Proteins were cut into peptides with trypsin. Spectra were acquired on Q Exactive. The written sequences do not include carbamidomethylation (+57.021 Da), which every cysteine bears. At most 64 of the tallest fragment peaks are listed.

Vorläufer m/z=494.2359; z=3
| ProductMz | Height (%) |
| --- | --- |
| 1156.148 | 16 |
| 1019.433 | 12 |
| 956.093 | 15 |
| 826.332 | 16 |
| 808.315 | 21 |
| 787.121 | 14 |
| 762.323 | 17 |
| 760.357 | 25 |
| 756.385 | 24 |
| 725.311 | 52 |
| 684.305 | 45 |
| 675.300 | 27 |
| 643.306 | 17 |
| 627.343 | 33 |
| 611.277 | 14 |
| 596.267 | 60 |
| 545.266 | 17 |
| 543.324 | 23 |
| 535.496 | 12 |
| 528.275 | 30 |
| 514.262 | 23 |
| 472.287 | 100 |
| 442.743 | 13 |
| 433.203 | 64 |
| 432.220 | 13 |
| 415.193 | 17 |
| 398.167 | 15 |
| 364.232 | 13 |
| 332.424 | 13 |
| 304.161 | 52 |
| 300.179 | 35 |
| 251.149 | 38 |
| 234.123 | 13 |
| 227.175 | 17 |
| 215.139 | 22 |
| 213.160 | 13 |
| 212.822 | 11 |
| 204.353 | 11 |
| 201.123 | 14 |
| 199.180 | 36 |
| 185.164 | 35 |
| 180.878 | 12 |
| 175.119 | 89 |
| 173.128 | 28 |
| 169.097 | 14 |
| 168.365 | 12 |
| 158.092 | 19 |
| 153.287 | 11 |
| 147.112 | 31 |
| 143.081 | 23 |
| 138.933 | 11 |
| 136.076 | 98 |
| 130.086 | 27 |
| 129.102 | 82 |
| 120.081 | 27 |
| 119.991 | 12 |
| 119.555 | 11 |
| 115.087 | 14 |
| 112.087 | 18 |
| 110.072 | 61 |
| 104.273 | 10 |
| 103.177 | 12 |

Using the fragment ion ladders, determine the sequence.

Precursor m/z 494.2359, charge 3+, neutral mass 1479.686 Da.

Start at 19.018 (water plus a proton) and follow the y series from the C-terminus:
y1 175.119: +156.101 = R
y2 304.161: +129.042 = E
y3 433.203: +129.042 = E
y4 596.267: +163.064 = Y
y5 725.311: +129.044 = E
Interval from the last y ion to the full peptide (MH+): 755.38 = a gap of unknown composition

b series (read from the N-terminus; start 1.007, a proton):
b ion 528.275: +527.268 = a gap of unknown composition
b ion 627.343: +99.068 = V
b ion 756.385: +129.042 = E

From these steps alone: [gap 527.268]VEEYEER.

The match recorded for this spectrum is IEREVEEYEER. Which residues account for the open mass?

The gap of 527.268 is IERE, calculated 527.270.
Whole peptide: calculated 1479.684 Da, measured 1479.686.

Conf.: very strong
Ions assigned: imm R-NH3 = 112.087, imm Y = 136.076, y1-NH3 = 158.092, y1 = 175.119, a2 = 215.139, y2 = 304.161, y3-H2O = 415.193, y3 = 433.203, internal EREV = 514.262, b4 = 528.275, y4 = 596.267, y9-NH3++ = 611.277, b5 = 627.343, y10-H2O++ = 675.300, y10++ = 684.305, y5 = 725.311, b6 = 756.385